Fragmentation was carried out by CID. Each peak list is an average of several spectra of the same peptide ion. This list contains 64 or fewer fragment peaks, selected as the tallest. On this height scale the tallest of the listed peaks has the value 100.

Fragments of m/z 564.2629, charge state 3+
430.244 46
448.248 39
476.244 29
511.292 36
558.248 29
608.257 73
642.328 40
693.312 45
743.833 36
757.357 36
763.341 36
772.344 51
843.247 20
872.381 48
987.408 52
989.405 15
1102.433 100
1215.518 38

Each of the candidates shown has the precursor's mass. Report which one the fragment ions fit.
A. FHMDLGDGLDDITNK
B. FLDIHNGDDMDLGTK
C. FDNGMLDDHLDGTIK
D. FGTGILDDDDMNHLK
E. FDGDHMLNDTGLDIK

The answer is D. b and y ion matches: 1 for A, 1 for B, 1 for C, 12 for D and 1 for E.

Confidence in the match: very strong
Fragment matches: y4 = 511.292 | y5 +M = 642.328 | y6 +D = 757.357 | y7 +D = 872.381 | y8 +D = 987.408 | y9 +D = 1102.433 | y10 +L = 1215.518 | y10^2+ = 608.257 | y12^2+ +GI = 693.312 | y13^2+ +T = 743.833 | y14^2+ +G = 772.344 | b5 = 476.244 | y14-H2O^2+ = 763.341 | a5 = 448.248 | prec-H2O^3+ = 558.248